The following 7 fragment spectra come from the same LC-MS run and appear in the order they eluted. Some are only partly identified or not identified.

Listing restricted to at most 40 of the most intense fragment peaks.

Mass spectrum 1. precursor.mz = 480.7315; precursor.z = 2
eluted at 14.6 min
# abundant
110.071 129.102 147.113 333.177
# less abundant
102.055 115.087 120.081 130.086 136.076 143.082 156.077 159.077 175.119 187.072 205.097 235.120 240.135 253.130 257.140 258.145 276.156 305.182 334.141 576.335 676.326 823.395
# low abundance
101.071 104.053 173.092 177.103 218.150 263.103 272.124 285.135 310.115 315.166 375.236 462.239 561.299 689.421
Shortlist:
1. HFDADSLR [85%]
Intensity explained: 30%; Backbone bonds with an ion: 5 of 7; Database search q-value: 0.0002; Cleavage: one end was not made by the enzyme
Peak identities: 175.119 is y1, 375.236 is y3, 561.299 is y5, 676.326 is y6, 823.395 is y7, 285.135 is b2, 257.140 is a2, 334.141 is FDA internal, 110.071 is imm(H), 120.081 is imm(F)

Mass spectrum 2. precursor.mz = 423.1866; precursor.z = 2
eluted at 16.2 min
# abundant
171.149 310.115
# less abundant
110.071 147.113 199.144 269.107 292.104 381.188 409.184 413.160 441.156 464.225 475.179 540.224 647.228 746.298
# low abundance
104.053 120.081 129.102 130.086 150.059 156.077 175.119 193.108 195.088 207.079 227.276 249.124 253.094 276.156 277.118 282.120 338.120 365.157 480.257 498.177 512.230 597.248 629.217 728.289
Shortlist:
1. VVGDHMGM [99%]
Intensity explained: 69%; Backbone bonds with an ion: 6 of 7; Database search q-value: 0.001; Cleavage: one end was not made by the enzyme
Peak identities: 150.059 is y1, 207.079 is y2, 338.120 is y3, 475.179 is y4, 647.228 is y6, 746.298 is y7, 199.144 is b2, 629.217 is y6-H2O, 728.289 is y7-H2O, 171.149 is a2, 253.094 is DH internal, 269.107 is HM internal, 310.115 is GDH internal, 409.184 is VGDH internal, 441.156 is GDHM internal, 104.053 is imm(M), 110.071 is imm(H)

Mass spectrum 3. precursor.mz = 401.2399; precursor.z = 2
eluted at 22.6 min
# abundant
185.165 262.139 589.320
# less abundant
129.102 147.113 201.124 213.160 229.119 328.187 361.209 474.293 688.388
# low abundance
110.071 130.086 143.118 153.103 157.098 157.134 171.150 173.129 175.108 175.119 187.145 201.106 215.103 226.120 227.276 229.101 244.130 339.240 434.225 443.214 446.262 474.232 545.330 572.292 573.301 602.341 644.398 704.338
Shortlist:
1. LVDLVDK [99%]
Intensity explained: 83%; Backbone bonds with an ion: 6 of 6; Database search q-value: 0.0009; Cleavage: one end was not made by the enzyme
Peak identities: 147.113 is y1, 262.139 is y2, 361.209 is y3, 474.293 is y4, 589.320 is y5, 688.388 is y6, 213.160 is b2, 328.187 is b3, 129.102 is y1-H2O, 130.086 is y1-NH3, 244.130 is y2-H2O, 572.292 is y5-NH3, 185.165 is a2, 201.124 is DL-CO internal, 215.103 is VD internal, 229.119 is DL internal, 443.214 is DLVD internal

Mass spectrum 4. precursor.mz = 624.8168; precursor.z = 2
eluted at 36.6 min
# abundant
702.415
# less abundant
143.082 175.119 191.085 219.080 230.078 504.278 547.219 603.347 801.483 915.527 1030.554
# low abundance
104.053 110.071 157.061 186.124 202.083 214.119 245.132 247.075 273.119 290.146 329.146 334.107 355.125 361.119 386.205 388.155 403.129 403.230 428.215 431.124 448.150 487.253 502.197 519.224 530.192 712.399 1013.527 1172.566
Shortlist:
1. SMDNVVVTLDR [99%]
Intensity explained: 84%; Backbone bonds with an ion: 9 of 10; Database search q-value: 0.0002; Cleavage: one end was not made by the enzyme
Peak identities: 175.119 is y1, 290.146 is y2, 403.230 is y3, 504.278 is y4, 603.347 is y5, 702.415 is y6, 801.483 is y7, 915.527 is y8, 1030.554 is y9, 219.080 is b2, 334.107 is b3, 448.150 is b4, 547.219 is b5, 273.119 is y2-NH3, 386.205 is y3-NH3, 487.253 is y4-NH3, 1013.527 is y9-NH3, 431.124 is b4-NH3, 530.192 is b5-NH3, 191.085 is a2, 519.224 is a5, 186.124 is NV-CO internal, 202.083 is DN-CO internal, 214.119 is NV internal, 230.078 is DN internal, 247.075 is MD internal, 329.146 is DNV internal, 361.119 is MDN internal, 428.215 is DNVV internal, 104.053 is imm(M)

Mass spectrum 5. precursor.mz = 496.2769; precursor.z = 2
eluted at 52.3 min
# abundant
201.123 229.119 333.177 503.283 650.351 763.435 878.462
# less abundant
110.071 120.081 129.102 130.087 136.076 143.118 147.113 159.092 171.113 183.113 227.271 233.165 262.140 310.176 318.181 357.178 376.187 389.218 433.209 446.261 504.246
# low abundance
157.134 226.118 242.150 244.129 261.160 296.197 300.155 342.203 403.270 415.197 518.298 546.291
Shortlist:
1. IDLFGIADK [99%]
Intensity explained: 87%; Backbone bonds with an ion: 8 of 8; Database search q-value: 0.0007; Cleavage: one end was not made by the enzyme
Peak identities: 147.113 is y1, 262.140 is y2, 333.177 is y3, 446.261 is y4, 503.283 is y5, 650.351 is y6, 763.435 is y7, 878.462 is y8, 229.119 is b2, 342.203 is b3, 546.291 is b5, 129.102 is y1-H2O, 130.087 is y1-NH3, 244.129 is y2-H2O, 201.123 is a2, 518.298 is a5, 143.118 is GI-CO internal, 171.113 is GI internal, 233.165 is LF-CO internal, 242.150 is GIA internal, 261.160 is LF internal, 300.155 is IAD internal, 318.181 is LFG internal, 357.178 is GIAD internal, 376.187 is DLF internal, 389.218 is FGIA internal, 433.209 is DLFG internal, 120.081 is imm(F)

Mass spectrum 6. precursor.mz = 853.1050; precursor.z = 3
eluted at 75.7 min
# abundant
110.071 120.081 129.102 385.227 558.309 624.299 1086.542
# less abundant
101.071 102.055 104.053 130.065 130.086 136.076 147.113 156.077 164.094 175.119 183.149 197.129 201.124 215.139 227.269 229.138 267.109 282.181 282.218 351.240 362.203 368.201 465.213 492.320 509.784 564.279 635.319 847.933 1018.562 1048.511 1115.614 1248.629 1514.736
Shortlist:
1. EGMELTQGPVTGELPPALLPIEEH [60%]
Peak identities: 156.077 is y1, 624.299 is y5, 1018.562 is y9, 509.784 is y9++, 1115.614 is y10, 558.309 is y10++, 267.109 is y2-H2O, 102.055 is a1, 282.181 is PAL internal, 492.320 is PPALL internal, 101.071 is imm(Q), 104.053 is imm(M), 110.071 is imm(H)

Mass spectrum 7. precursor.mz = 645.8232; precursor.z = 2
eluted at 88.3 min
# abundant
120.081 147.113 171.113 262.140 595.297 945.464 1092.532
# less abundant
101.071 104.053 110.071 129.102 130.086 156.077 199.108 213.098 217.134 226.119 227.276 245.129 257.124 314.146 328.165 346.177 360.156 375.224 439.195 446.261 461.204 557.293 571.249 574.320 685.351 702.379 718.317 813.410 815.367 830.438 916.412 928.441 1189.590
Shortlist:
1. TPFDQQQALDK [99%]
Intensity explained: 88%; Backbone bonds with an ion: 10 of 10; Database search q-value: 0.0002; Cleavage: one end was not made by the enzyme
Peak identities: 147.113 is y1, 262.140 is y2, 375.224 is y3, 446.261 is y4, 574.320 is y5, 702.379 is y6, 830.438 is y7, 945.464 is y8, 1092.532 is y9, 1189.590 is y10, 595.297 is y10++, 199.108 is b2, 346.177 is b3, 461.204 is b4, 916.412 is b8, 129.102 is y1-H2O, 130.086 is y1-NH3, 557.293 is y5-NH3, 685.351 is y6-NH3, 813.410 is y7-NH3, 928.441 is y8-NH3, 328.165 is b3-H2O, 571.249 is b5-H2O, 171.113 is a2, 217.134 is PF-CO internal, 245.129 is PF internal, 257.124 is QQ internal, 360.156 is PFD internal, 101.071 is imm(Q), 120.081 is imm(F)

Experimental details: Digestion: trypsin. The experiment used HCD for fragmentation.